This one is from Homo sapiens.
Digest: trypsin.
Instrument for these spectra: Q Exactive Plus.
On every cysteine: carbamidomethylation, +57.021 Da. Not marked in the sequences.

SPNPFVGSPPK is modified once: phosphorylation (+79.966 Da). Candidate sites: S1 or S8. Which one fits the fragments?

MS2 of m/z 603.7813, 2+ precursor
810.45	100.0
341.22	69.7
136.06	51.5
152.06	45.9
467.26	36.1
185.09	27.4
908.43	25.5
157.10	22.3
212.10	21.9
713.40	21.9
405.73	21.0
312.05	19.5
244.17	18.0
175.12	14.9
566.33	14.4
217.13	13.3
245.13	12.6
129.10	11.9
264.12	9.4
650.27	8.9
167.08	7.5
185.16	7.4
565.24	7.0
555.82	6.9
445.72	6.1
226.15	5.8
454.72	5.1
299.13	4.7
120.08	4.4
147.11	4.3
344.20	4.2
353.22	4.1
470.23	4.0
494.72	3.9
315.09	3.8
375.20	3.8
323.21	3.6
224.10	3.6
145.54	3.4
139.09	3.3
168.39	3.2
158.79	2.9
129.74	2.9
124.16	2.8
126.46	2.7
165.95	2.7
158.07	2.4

b2 at 185.09, y5 at 565.24 and y8 at 908.43 will fit S8 but will not fit S1. The modification resides on S8; written in full, SPNPFVGS(ph)PPK.

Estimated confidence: firm
Fragment matches: 147.11 -> y1, 244.17 -> y2, 341.22 -> y3, 565.24 -> y5, 908.43 -> y8, 454.72 -> y8++, 185.09 -> b2, 299.13 -> b3, 129.10 -> y1-H2O, 226.15 -> y2-H2O, 323.21 -> y3-H2O, 467.26 -> y5-H3PO4, 566.33 -> y6-H3PO4, 713.40 -> y7-H3PO4, 810.45 -> y8-H3PO4, 405.73 -> y8-H3PO4++, 167.08 -> b2-H2O, 157.10 -> a2, 212.10 -> internal PN, 217.13 -> internal PF-CO, 245.13 -> internal PF, 344.20 -> internal PFV, 120.08 -> Imm-F